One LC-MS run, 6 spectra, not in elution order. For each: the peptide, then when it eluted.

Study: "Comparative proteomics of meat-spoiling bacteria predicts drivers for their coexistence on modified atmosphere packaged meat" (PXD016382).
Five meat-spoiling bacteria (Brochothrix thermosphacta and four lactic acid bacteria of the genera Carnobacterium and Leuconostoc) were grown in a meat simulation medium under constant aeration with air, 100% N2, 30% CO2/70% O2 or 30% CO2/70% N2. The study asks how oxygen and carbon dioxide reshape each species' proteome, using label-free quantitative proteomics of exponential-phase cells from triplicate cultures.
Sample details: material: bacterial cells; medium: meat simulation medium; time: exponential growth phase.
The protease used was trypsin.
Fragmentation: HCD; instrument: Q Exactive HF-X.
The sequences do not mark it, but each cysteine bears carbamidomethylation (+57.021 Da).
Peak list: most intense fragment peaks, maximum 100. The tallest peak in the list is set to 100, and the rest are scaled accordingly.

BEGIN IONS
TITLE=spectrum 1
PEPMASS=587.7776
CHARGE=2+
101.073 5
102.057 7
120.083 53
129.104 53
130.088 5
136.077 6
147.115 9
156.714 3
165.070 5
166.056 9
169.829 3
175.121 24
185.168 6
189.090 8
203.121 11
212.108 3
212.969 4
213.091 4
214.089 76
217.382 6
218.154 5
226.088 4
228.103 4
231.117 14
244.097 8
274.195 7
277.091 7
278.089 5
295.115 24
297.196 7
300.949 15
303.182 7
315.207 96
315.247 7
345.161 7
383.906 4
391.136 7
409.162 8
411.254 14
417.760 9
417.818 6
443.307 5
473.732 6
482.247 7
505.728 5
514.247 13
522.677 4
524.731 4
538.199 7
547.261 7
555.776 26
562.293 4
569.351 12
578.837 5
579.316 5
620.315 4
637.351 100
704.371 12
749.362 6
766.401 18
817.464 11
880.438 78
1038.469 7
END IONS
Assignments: y(1)+ +R at 175.12, y(3)+ +HV at 411.25, y(5)+ +PE at 637.35, y(6)+ +E at 766.40, y(7)+ +N at 880.44, y(8)++ +M[+15.9949] at 514.25, b(2)+ +FM[+15.9949] at 295.12, b(3)+ +N at 409.16, b(4)+ +E at 538.20, y(6)-NH3+ at 749.36, y(8)-NH3++ at 505.73, b(2)-CH4SO+ at 231.12, b(3)-CH4SO+ at 345.16, p-CH4SO++ at 555.78, internal M[+15.9949]NE at 391.14, imm(E) at 102.06, imm(F) at 120.08
Proposed sequence: FM[+15.9949]NEPEHVR (confidence 98%)
Retention time: 25.2 min

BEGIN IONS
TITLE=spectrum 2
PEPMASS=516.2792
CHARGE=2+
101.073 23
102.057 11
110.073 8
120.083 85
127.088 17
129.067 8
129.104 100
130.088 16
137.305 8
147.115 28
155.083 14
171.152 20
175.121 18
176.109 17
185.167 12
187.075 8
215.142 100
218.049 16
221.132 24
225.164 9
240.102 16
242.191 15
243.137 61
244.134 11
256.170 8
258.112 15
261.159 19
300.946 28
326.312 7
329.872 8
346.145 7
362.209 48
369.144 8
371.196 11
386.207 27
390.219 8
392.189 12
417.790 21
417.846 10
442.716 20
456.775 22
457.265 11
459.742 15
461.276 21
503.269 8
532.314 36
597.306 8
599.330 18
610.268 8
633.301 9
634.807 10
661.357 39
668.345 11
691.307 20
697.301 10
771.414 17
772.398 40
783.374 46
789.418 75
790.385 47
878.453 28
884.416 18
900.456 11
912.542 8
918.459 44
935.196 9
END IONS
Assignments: y(1)+ +K at 147.12, y(2)+ +N at 261.16, y(3)+ +T at 362.21, y(4)+ +V at 461.28, y(5)+ +A at 532.31, y(6)+ +E at 661.36, y(7)+ +Q at 789.42, y(8)+ +E at 918.46, b(2)+ +IE at 243.14, b(3)+ +Q at 371.20, y(1)-H2O+ at 129.10, y(1)-NH3+ at 130.09, y(2)-NH3+ at 244.13, y(7)-H2O+ at 771.41, y(7)-NH3+ at 772.40, y(7)-H2O++ at 386.21, y(8)-H2O+ at 900.46, a(2)+ at 215.14, internal EQ-H2O at 240.10, internal EQ at 258.11, imm(Q) at 101.07, imm(E) at 102.06
Proposed sequence: IEQEAVTNK (confidence 99%)
Retention time: 24.3 min

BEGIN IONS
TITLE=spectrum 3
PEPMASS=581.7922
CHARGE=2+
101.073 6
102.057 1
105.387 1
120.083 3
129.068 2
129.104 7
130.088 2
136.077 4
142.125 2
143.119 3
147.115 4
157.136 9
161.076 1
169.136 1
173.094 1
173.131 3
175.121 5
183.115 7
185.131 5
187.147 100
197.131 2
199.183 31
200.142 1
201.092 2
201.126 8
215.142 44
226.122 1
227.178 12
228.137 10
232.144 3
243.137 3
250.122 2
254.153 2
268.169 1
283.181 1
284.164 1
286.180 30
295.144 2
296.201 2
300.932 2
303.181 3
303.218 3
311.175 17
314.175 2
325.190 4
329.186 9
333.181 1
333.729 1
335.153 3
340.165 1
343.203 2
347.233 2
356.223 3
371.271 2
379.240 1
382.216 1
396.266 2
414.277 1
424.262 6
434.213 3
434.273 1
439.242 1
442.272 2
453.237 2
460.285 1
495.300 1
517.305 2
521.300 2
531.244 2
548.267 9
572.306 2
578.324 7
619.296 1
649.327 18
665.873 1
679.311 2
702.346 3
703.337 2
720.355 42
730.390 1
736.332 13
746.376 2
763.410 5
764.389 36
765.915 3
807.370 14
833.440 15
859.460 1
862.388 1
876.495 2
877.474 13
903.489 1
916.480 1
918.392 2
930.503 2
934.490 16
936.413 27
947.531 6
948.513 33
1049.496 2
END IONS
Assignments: y(1)+ +R at 175.12, y(2)+ +C at 335.15, y(4)+ +NV at 548.27, y(5)+ +M at 679.31, y(6)+ +G at 736.33, y(7)+ +A at 807.37, y(8)+ +E at 936.41, y(9)+ +I at 1049.50, b(2)+ +LI at 227.18, b(3)+ +E at 356.22, y(4)-NH3+ at 531.24, a(2)+ at 199.18, imm(E) at 102.06
Proposed sequence: LIEAGMNVCR (confidence 90%)
Another precursor seems to contribute: GAVTIATNMAGR/2 at m/z 581.31, with b(2)+ at 129.07, b(3)+ at 228.14, y(2)+ at 232.14, y(3)+ at 303.18, b(4)+ at 329.19, b(5)+ at 442.27, y(7)+ at 720.36, y(8)+ at 833.44, y(9)+ at 934.49
Retention time: 39.8 min

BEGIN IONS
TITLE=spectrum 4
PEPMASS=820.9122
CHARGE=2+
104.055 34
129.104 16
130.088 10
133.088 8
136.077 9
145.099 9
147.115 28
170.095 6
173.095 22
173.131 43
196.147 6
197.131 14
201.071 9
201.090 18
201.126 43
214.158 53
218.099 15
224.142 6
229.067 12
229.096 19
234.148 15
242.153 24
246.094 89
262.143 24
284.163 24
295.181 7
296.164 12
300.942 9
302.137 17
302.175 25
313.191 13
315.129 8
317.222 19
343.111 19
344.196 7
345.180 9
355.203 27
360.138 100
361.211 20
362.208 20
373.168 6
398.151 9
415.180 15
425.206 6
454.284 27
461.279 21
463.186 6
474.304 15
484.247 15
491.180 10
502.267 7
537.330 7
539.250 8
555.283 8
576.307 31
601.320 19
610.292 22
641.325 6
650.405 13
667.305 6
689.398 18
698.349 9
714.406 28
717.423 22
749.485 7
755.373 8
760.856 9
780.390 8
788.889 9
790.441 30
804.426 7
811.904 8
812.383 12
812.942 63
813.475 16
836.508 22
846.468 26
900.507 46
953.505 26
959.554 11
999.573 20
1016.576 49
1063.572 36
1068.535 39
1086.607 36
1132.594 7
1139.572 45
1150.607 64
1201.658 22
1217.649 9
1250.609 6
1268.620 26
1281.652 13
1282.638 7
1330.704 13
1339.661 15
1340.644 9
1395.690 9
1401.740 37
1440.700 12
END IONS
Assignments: y(1)+ +K at 147.12, y(2)+ +S at 234.15, y(3)+ +Q at 362.21, y(4)+ +V at 461.28, y(5)+ +D at 576.31, y(6)+ +I at 689.40, y(7)+ +T at 790.44, y(8)+ +Y at 953.51, y(9)+ +D at 1068.54, y(10)+ +A at 1139.57, y(11)+ +E at 1268.62, y(12)+ +A at 1339.66, y(13)+ +T at 1440.70, b(2)+ +SL at 201.13, b(3)+ +T at 302.18, y(1)-H2O+ at 129.10, y(1)-NH3+ at 130.09, y(3)-H2O+ at 344.20, y(3)-NH3+ at 345.18, y(11)-H2O+ at 1250.61, b(3)-H2O+ at 284.16, b(4)-H2O+ at 355.20, b(5)-H2O+ at 484.25, b(6)-H2O+ at 555.28, a(2)+ at 173.13, p-H2O++ at 811.90, internal TAE at 302.14, imm(Y) at 136.08
Proposed sequence: SLTAEADYTIDVQSK (confidence 99%)
Another precursor seems to contribute: MNNMSYSVLM[+15.9949]HGLK/2 at m/z 820.89, with b(2)+ at 246.09, y(3)+ at 317.22, b(3)+ at 360.14, y(4)+ at 454.28, b(4)+ at 491.18, y(5)+ at 601.32, y(6)+ at 714.41, y(7)+ at 813.48, y(8)+ at 900.51, y(9)+ at 1063.57, y(10)+ at 1150.61, y(11)+ at 1281.65, y(12)+ at 1395.69
Retention time: 45.1 min

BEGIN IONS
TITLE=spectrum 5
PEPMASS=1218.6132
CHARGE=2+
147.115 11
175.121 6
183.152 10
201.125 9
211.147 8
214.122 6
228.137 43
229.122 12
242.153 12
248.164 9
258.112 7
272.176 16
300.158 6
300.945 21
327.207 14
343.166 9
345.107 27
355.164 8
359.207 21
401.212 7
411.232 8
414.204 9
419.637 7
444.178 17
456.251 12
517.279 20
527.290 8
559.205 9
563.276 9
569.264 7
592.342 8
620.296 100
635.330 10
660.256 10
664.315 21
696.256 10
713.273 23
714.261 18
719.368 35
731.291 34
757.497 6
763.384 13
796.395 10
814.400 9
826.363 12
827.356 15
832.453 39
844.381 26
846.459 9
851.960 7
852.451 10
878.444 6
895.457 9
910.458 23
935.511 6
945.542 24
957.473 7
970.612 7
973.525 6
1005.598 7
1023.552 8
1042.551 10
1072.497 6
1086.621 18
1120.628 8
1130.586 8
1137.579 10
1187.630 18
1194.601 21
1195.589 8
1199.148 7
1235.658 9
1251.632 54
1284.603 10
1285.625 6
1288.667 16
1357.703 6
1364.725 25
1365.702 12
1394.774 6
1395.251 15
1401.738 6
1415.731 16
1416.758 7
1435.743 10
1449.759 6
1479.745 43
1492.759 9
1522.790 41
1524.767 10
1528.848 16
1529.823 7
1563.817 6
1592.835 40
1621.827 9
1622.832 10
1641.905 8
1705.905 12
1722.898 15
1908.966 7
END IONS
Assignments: y(1)+ +R at 175.12, y(2)+ +P at 272.18, y(3)+ +S at 359.21, y(5)+ +GT at 517.28, y(6)+ +M[+15.9949] at 664.32, y(7)+ +V at 763.38, y(8)+ +F at 910.46, y(9)+ +I at 1023.55, y(10)+ +N at 1137.58, y(11)+ +G at 1194.60, y(12)+ +G at 1251.63, y(13)+ +L at 1364.73, y(14)+ +D at 1479.75, y(15)+ +I at 1592.84, y(16)+ +I at 1705.91, b(3)+ +DND at 345.11, b(4)+ +V at 444.18, b(5)+ +D at 559.21, b(6)+ +T at 660.26, b(7)+ +A at 731.29, b(8)+ +I at 844.38, b(9)+ +I at 957.47, b(10)+ +D at 1072.50, y(8)-CH4SO+ at 846.46, y(12)-CH4SO+ at 1187.63, b(7)-H2O+ at 713.27, b(7)-NH3+ at 714.26, b(8)-H2O+ at 826.36, b(8)-NH3+ at 827.36, internal LGG at 228.14, internal DLGG at 343.17
Proposed sequence: DNDVDTAIIDLGGNIFVM[+15.9949]GTSPR (confidence 90%)
Retention time: 64.4 min

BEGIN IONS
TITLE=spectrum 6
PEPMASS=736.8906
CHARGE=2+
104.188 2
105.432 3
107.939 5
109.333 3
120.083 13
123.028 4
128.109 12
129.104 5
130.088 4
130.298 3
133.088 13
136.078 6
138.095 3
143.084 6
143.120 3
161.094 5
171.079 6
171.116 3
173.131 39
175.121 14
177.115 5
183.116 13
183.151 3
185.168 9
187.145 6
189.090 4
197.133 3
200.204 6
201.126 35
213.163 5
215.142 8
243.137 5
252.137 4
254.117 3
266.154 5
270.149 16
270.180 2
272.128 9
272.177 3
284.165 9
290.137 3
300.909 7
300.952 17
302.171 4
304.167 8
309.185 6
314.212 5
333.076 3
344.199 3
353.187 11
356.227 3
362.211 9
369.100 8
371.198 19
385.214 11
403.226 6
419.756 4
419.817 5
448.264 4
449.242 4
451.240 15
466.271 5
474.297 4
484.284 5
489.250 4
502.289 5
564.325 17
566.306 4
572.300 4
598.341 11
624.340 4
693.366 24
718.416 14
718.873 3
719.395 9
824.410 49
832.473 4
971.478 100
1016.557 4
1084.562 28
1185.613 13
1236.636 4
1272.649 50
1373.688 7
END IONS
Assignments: y(1)+ +R at 175.12, y(2)+ +E at 304.17, y(3)+ +F at 451.24, y(4)+ +L at 564.33, y(5)+ +E at 693.37, y(6)+ +M at 824.41, y(7)+ +F at 971.48, y(8)+ +L at 1084.56, y(9)+ +T at 1185.61, y(10)+ +S at 1272.65, y(11)+ +T at 1373.69, b(2)+ +VT at 201.13, b(5)+ +STL at 502.29, b(2)-H2O+ at 183.12, b(3)-H2O+ at 270.15, b(4)-H2O+ at 371.20, b(5)-H2O+ at 484.28, a(2)+ at 173.13, a(5)+ at 474.30, internal TS-CO at 161.09, internal TS-H2O at 171.08, internal TL-CO at 187.15, internal TS at 189.09, internal TL-H2O at 197.13, internal TL at 215.14, internal EL at 243.14, internal TST-H2O at 272.13, internal TST at 290.14, internal TLF-H2O at 344.20, internal TLF at 362.21, internal TSTL at 403.23, internal STLF at 449.24, imm(F) at 120.08
Proposed sequence: VTSTLFMELFER (confidence 99%)
Retention time: 64.6 min